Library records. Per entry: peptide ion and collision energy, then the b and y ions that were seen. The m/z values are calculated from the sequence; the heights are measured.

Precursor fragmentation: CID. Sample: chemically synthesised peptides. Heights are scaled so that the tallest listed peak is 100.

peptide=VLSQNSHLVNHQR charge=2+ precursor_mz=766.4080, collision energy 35
303.178 15 y2
428.250 2 b4
440.236 27 y3
452.249 4 y7++
542.293 4 b5
546.793 2 b10++
552.786 4 y9++
554.279 63 y4
615.323 8 b11++
629.325 4 b6
653.348 63 y5
660.332 100 y11++
679.352 15 b12++
716.874 12 y12++
879.468 38 b8
903.491 29 y7
978.537 38 b9
990.523 35 y8
1092.580 17 b10
1104.566 19 y9
1229.639 19 b11
1232.624 4 y10
1319.656 8 y11
1357.697 4 b12

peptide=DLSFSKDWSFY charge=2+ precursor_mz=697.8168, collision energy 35
229.118 6 b2
316.150 7 b3
329.150 19 y2
416.182 13 y3
463.219 6 b4
466.711 4 y7++
490.230 1 b8++
533.746 8 b9++
540.245 6 y8++
550.251 20 b5
583.761 18 y9++
602.261 7 y4
607.280 100 b10++
640.303 9 y10++
678.346 11 b6
717.288 3 y5
793.373 8 b7
845.383 14 y6
932.415 37 y7
979.452 40 b8
1066.484 45 b9
1079.483 21 y8
1166.515 25 y9
1213.552 55 b10

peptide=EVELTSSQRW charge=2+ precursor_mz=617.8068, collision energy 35
205.097 13 y1
229.118 7 b2
358.161 15 b3
361.198 22 y2
382.688 2 y6++
439.230 5 y7++
471.245 15 b4
489.257 29 y3
503.751 14 y8++
515.762 24 b9++
553.285 6 y9++
572.293 25 b5
576.289 52 y4
659.325 6 b6
663.321 100 y5
746.357 9 b7
764.369 100 y6
874.415 4 b8
877.453 29 y7
1006.495 23 y8
1030.516 26 b9

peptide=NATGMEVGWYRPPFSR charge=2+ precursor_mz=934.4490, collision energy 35
409.219 2 y3
506.272 5 y4
583.299 5 y9++
603.325 100 y5
604.240 7 b6
633.290 55 b11++
681.817 2 b12++
697.354 5 y11++
703.308 4 b7
730.343 2 b13++
759.426 5 y6
760.329 2 b8
762.874 5 y12++
791.385 14 y13++
803.877 1 b14++
841.909 19 y14++
847.393 2 b15++
877.428 12 y15++
922.489 5 y7
946.409 2 b9
1108.569 7 y8
1109.472 5 b10
1165.590 9 y9
1264.659 6 y10
1265.573 83 b11
1393.701 2 y11
1581.763 2 y13
1606.747 3 b14
1693.779 23 b15

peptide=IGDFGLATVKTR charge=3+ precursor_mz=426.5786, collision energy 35
171.113 4 b2
286.140 3 b3
302.692 1 y5++
338.211 2 y6++
394.753 1 y7++
496.798 16 y9++
554.311 51 y10++
582.822 100 y11++
604.378 1 y5
675.415 1 y6

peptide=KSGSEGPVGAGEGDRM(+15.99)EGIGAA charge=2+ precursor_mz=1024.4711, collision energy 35
489.230 3 b5
742.373 5 b8
799.394 6 b9
820.398 10 y8
830.865 6 b17++
859.376 2 b18++
870.432 6 b10
915.918 8 b19++
916.908 3 y20++
935.425 2 y9
944.429 3 b20++
960.424 5 y21++
979.947 6 b21++
992.447 100 y10
1056.496 5 b12
1178.511 6 y12
1228.544 13 b14
1249.548 2 y13
1306.569 9 y14
1502.690 3 y16
1559.712 7 y17